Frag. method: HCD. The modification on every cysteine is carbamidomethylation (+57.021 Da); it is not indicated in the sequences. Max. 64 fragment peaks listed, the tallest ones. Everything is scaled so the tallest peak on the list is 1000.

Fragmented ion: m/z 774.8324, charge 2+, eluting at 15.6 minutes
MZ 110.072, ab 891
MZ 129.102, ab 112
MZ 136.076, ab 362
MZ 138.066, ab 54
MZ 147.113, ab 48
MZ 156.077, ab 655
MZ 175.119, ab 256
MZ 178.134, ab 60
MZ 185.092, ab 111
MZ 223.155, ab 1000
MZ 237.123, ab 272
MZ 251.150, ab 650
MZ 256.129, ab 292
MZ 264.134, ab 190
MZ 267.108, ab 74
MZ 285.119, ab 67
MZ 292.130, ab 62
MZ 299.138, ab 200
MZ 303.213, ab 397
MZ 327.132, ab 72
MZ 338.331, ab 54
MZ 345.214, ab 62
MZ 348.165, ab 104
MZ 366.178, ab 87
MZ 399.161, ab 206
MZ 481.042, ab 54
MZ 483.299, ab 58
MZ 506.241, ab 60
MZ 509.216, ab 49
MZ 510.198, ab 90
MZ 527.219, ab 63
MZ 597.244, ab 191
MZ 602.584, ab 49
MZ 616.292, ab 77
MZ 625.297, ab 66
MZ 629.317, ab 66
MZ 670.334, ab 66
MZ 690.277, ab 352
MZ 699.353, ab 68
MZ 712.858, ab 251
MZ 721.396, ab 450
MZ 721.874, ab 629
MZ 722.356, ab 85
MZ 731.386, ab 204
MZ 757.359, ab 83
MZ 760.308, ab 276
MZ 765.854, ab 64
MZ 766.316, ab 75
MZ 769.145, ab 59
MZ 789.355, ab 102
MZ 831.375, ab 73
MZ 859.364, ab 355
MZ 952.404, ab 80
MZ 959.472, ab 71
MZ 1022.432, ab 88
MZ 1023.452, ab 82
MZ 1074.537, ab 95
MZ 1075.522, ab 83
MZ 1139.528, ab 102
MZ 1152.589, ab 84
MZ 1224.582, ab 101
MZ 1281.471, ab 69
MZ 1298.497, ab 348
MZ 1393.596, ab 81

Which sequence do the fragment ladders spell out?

The 2+ precursor at m/z 774.8324 corresponds to a neutral mass of 1547.650 Da.

With water plus a proton (19.018) as the starting point, the y ladder from the C-terminus reads:
y1 156.077: +137.059 = H
y2 285.119: +129.042 = E
y3 399.161: +114.042 = N
y4 527.219: +128.058 = Q
y5 690.277: +163.058 = Y
y6 789.355: +99.078 = V
y7 952.404: +163.049 = Y
y8 1023.452: +71.048 = A
y10 1298.497: +275.045 = possibly C(+57.02) + D (order not shown)
Subtract the last y ion from the whole peptide (MH+): 250.16 = possibly H + L/I (order not shown)

Reading the b ions from the N-terminus, with a proton (1.007) as the start:
b2 251.150: +250.143 = possibly H + L/I (order not shown)
b3 366.178: +115.028 = D
b5 597.244: +231.066 = possibly A + C(+57.02) (order not shown)
b6 760.308: +163.064 = Y
b7 859.364: +99.056 = V
b8 1022.432: +163.068 = Y
b ion 1393.596: +371.164 = unidentified residues
Subtract the last b ion from the whole peptide (MH+, less water): 137.05 = H

Between the cleavages of b 366.178 and y 1023.452, by the precursor mass: 160.03 = C(+57.02)

So far the sequence reads <250.143>DCAYVYQNEH, with masses in place of the unread parts.

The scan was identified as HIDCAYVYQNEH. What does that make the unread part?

250.143: HI, 250.143 by calculation
Peptide mass: 1547.646 Da (calculated).

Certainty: confident, 99%
Peak labels: 156.077 [y1], 285.119 [y2], 399.161 [y3], 527.219 [y4], 690.277 [y5], 789.355 [y6], 952.404 [y7], 1023.452 [y8], 1298.497 [y10], 251.150 [b2], 366.178 [b3], 597.244 [b5], 760.308 [b6], 859.364 [b7], 1022.432 [b8], 1393.596 [b11], 138.066 [y1-H2O], 267.108 [y2-H2O], 509.216 [y4-H2O], 510.198 [y4-NH3], 1281.471 [y10-NH3], 348.165 [b3-H2O], 223.155 [a2], 831.375 [a7], 766.316 [precursor-NH3++], 264.134 [int(YQ-CO)], 292.130 [int(YQ)], 110.072 [immonium H], 136.076 [immonium Y]